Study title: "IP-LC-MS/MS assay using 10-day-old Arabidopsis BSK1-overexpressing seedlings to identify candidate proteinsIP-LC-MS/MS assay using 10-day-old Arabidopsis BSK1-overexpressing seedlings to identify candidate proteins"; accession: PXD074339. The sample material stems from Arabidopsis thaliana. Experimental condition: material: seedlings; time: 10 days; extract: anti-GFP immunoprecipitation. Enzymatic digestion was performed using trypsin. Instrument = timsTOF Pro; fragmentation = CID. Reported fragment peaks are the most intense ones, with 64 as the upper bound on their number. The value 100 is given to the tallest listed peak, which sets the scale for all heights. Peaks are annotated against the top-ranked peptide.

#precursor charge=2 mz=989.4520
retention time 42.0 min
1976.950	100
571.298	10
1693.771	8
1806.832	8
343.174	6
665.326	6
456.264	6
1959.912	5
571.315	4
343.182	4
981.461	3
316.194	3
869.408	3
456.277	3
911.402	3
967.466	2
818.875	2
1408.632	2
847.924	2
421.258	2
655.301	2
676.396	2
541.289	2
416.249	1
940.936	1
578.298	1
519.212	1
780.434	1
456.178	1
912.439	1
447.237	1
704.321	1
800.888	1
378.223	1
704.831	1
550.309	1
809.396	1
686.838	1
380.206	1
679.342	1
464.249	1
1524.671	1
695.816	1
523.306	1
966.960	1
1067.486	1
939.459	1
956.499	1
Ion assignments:
ion	m/z
y4	447.237
y10	1067.486
y13++ +PNE	704.321
y16++ +WLD	911.402
b2 +[Carbamidomethyl]-VW	343.174
b3 +L	456.264
b4 +D	571.298
y13-NH3++	695.816
Suggested sequence: [Carbamidomethyl]-VWLDPNESSDISMANSR (prob. 40%)
Neutral mass: 1976.889 Da